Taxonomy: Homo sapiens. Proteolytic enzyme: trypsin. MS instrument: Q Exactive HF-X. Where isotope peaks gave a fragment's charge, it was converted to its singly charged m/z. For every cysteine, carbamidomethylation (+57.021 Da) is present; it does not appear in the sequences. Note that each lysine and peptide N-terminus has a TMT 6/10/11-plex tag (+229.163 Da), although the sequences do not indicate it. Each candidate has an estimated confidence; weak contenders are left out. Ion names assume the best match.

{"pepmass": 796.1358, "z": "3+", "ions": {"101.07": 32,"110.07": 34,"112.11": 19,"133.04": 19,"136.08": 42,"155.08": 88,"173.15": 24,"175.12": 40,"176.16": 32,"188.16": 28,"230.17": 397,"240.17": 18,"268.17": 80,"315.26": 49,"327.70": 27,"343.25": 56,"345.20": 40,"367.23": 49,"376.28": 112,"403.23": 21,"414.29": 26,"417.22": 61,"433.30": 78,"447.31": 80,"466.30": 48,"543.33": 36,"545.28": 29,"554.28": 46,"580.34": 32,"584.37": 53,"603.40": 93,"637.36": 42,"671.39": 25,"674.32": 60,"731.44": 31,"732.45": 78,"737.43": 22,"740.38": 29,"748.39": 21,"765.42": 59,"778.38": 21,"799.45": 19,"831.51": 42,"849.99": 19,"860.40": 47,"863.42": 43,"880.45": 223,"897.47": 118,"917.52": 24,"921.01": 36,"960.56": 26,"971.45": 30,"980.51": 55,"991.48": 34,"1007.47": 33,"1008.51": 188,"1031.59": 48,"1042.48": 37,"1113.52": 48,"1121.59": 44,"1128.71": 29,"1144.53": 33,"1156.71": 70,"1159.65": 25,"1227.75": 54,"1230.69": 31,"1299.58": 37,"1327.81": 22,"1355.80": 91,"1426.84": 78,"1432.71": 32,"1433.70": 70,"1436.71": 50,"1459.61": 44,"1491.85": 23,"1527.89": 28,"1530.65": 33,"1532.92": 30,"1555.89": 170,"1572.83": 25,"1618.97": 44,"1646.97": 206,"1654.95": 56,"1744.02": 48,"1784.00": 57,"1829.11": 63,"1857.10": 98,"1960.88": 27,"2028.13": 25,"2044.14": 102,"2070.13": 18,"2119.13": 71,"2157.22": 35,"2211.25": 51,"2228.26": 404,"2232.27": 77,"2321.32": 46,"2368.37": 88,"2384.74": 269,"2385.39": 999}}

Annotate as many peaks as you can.
m/z 376.28: y1
m/z 433.30: y2
m/z 603.40: y4
m/z 732.45: y5
m/z 831.51: y6
m/z 960.56: y7
m/z 1031.59: y8
m/z 1159.65: y9
m/z 1230.69: y10
m/z 2044.14: y15
m/z 343.25: b1
m/z 414.29: b2
m/z 543.33: b3
m/z 671.39: b4
m/z 799.45: b5
m/z 1156.71: b6
m/z 1227.75: b7
m/z 1355.80: b8
m/z 1426.84: b9
m/z 1555.89: b10
m/z 1654.95: b11
m/z 1784.00: b12
m/z 921.01: b13++
m/z 849.99: y12-NH3++
m/z 315.26: a1
m/z 1128.71: a6
m/z 1327.81: a8
m/z 1527.89: a10
m/z 101.07: Q immonium
m/z 230.17: cleaved tag

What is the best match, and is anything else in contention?
IAEQQKAQAEVEGLGK
P(correct): 99%

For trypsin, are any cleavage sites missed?
1 missed, following K6.

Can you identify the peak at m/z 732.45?
Identity of m/z 732.45: y5 - the last 5 residues (EGLGK), charge 1+.

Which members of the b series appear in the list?
b1, b2, b3, b4, b5, b6, b7, b8, b9, b10, b11, b12 and b13.

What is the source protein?
Plectin (PLEC, Q15149), residues 1160 to 1175.